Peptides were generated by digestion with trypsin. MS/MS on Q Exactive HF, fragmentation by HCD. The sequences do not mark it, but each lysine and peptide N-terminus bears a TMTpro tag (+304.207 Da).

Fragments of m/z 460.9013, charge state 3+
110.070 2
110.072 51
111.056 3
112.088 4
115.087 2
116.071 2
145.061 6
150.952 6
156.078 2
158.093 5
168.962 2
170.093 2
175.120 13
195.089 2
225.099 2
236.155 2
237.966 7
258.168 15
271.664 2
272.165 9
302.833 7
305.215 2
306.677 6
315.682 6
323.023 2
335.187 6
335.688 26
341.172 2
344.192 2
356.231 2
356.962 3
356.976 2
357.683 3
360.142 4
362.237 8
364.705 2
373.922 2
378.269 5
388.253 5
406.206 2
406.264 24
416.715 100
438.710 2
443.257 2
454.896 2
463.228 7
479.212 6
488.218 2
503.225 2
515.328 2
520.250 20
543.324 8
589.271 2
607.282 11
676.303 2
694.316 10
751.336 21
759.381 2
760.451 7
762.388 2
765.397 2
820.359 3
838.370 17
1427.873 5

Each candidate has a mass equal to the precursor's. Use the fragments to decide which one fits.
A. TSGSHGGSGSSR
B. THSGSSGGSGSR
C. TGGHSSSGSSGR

B fits best. Per candidate, the matched b and y ions number 5 for A, 14 for B and 5 for C.

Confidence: high
Ion assignments:
- imm(H), 110.072
- b1, 406.264
- y9, 751.336
- y6, 520.250
- y10, 838.370
- y1, 175.120
- y7, 607.282
- y8, 694.316
- b2^2, 272.165
- b2, 543.324
- y5, 463.228
- y11-18^2, 479.212
- b3^2, 315.682
- internal-SG, 145.061
- b4-18^2, 335.187
- b3-18^2, 306.677
- a1, 378.269
- y1-17, 158.093
- imm(R-17), 112.088
- y10-18, 820.359
- y8-18, 676.303
- b4^2, 344.192
- y11^2, 488.218
- tag ion, 305.215
- y4, 406.206
- y6-17, 503.225
- internal-HS, 225.099
- precursor-18^3, 454.896
- a2, 515.328
- y7-18, 589.271